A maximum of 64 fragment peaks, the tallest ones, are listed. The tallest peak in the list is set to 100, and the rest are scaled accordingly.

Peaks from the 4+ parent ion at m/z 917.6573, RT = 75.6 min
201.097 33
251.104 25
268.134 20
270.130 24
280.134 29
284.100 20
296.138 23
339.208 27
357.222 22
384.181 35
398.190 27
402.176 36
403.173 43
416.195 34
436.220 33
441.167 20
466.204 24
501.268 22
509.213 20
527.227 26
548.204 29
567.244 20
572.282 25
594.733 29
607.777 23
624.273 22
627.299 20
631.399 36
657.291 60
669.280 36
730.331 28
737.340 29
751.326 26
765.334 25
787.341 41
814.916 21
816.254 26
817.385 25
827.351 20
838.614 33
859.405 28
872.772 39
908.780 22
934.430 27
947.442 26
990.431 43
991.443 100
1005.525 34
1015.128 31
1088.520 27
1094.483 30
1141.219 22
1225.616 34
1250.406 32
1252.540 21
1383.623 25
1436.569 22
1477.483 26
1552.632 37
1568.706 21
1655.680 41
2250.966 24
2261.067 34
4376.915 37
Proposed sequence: no reliable match
Precursor neutral mass: 3666.600 Da

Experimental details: The analysed material came from Rattus norvegicus. Digest: trypsin. Mass spectrometer used: impact II.